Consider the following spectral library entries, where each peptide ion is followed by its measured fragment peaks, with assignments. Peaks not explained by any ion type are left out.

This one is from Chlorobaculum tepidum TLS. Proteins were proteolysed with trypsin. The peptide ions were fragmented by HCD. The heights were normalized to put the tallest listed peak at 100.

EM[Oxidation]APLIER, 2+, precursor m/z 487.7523
213.087 17 b2-64
259.074 79 b2-18
277.085 19 b2
304.161 18 y2
314.195 34 y5^2
330.112 23 b3-18
400.218 7 y3-17
417.246 24 y3
530.330 28 y4
627.383 100 y5
698.420 78 y6
How sure: 0.99

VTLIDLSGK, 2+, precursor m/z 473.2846
183.113 34 b2-18
186.124 9 y2-18
187.108 14 y2-17
187.144 41 int TL-28
197.129 11 int TL-18
199.180 38 int LI-28
201.123 66 b2
204.134 31 y2
215.139 23 int TL
227.175 12 int LI
229.118 11 int ID
291.166 81 y3
296.197 24 b3-18
342.202 42 int LID
386.241 11 y4-18
404.250 53 y4
429.235 8 int IDLS
443.251 12 int TLID
519.278 82 y5
542.315 9 b5
632.362 92 y6
745.446 100 y7
846.494 70 y8
How sure: 0.99

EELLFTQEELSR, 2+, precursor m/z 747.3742
231.097 16 a2
241.081 13 b2-18
259.092 47 b2
354.166 14 b3-18
358.209 10 y3-17
372.177 23 b3
375.235 9 y3
504.278 8 y4
633.321 11 y5
761.378 17 y6
862.427 61 y7
1009.495 100 y8
1122.578 41 y9
1235.663 12 y10
How sure: 0.99

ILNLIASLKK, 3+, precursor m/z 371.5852
199.180 100 a2
227.175 48 b2
254.150 25 int IAS-18
257.197 14 y2-18
258.180 7 y2-17
272.161 28 int IAS
275.208 54 y2
296.197 23 y8^3
341.218 93 b3
385.245 7 int LIAS
388.291 16 y3
400.256 6 int ASLK
475.324 34 y4
528.351 15 y5-18
546.361 76 y5
659.445 45 y6
772.528 17 y7
886.571 12 y8
How sure: 0.99